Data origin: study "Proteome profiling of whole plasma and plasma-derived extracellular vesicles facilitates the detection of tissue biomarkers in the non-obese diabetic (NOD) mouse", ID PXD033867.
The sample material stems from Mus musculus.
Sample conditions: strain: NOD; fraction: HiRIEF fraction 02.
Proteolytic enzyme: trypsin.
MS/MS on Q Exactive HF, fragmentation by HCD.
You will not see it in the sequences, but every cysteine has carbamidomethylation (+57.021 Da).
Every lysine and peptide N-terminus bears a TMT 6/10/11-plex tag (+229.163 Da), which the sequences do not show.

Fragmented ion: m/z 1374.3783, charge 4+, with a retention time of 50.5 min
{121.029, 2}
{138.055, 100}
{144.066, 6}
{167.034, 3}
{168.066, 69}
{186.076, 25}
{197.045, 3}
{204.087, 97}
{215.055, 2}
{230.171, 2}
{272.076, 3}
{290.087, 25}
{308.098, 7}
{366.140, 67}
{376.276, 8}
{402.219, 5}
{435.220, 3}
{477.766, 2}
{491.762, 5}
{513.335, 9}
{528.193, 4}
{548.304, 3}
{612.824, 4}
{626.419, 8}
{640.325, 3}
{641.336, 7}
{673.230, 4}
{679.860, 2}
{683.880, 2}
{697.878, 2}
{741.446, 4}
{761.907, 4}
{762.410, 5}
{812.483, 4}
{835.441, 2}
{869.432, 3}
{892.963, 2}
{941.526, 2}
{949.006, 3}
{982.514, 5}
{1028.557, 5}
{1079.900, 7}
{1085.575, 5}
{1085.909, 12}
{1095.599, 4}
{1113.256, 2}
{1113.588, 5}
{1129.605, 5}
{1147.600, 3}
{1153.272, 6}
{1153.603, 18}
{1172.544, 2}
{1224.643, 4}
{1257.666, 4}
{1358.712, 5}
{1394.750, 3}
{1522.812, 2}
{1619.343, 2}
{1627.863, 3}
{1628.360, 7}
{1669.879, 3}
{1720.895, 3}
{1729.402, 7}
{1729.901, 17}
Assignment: GDTHTQILEGLQFNLTQTSEADIHK plus an N-glycan near 2239 Da; its composition is open, taking the precursor as the M+1 isotope peak (prob. 0.90)
Neutral mass: 5493.484 Da
Identified fragments:
ion	m/z
ox HexNAc fragment	138.055
ox HexNAc fragment	144.066
ox HexNAc-2H2O	168.066
ox HexNAc-H2O	186.076
ox HexNAc	204.087
tag ion	230.171
ox HexHexNAc	366.140
y1	376.276
b2	402.219
b6++	435.220
b7++	491.762
y2	513.335
ox Hex2HexNAc	528.193
b8++	548.304
b9++	612.824
y3	626.419
b4	640.325
b10++	641.336
y10++	679.860
b11++	697.878
y4	741.446
b12++	761.907
b12++ isotope	762.410
y5	812.483
b13++	835.441
b6	869.432
y6	941.526
b15++	949.006
b7	982.514
y7	1028.557
Y0+++	1085.575
Y0+++ isotope	1085.909
b8	1095.599
y8	1129.605
Y1+++	1153.272
Y1+++ isotope	1153.603
b9	1224.643
y9	1257.666
y10	1358.712
b11	1394.750
b12	1522.812
Y0++	1627.863
Y0++ isotope	1628.360
b13	1669.879
Y1++	1729.402
Y1++ isotope	1729.901